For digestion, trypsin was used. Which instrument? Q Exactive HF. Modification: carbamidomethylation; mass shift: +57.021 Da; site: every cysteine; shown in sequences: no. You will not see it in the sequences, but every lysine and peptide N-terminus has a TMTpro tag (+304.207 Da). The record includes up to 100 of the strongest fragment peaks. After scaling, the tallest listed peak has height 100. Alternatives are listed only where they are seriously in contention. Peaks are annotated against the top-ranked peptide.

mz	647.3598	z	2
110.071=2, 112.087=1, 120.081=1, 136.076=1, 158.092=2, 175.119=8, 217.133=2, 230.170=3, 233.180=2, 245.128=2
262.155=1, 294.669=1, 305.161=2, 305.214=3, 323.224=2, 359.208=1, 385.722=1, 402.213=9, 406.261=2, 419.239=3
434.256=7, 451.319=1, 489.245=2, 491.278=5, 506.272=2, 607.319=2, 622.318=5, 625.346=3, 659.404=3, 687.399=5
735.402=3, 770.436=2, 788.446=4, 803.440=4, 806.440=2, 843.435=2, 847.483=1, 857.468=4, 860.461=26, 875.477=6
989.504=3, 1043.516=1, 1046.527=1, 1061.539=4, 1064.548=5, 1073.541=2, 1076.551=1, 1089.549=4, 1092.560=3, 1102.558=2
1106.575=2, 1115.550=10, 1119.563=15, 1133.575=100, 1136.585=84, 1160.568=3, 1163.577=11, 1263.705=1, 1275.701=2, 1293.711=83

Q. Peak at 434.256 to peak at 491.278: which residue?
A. A gap of 57.022 fits glycine (G), residue mass 57.021.

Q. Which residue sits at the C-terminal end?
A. Arginine, written R.

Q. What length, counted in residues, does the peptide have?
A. The peptide is 9 residues long.

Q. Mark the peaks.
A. 1293.711 is precursor; 860.461 is y8; 402.213 is y3-NH3; 175.119 is y1; 434.256 is b1; 875.477 is b6; 687.399 is b4; 491.278 is b2; 857.468 is b6-H2O; 788.446 is b5; 803.440 is y7; 419.239 is y3; 659.404 is a4; 305.214 is cleaved tag; 506.272 is y4; 770.436 is b5-H2O; 843.435 is y8-NH3; 489.245 is y4-NH3; 305.161 is y2-NH3; 607.319 is y5; 245.128 is y4-NH3++; 158.092 is y1-NH3; 406.261 is a1; 847.483 is a6; 120.081 is imm(F); 112.087 is imm(R-NH3)

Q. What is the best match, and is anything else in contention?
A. EGPVTSPFR (secure)

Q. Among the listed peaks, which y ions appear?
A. y1, y3, y4, y5, y7 and y8.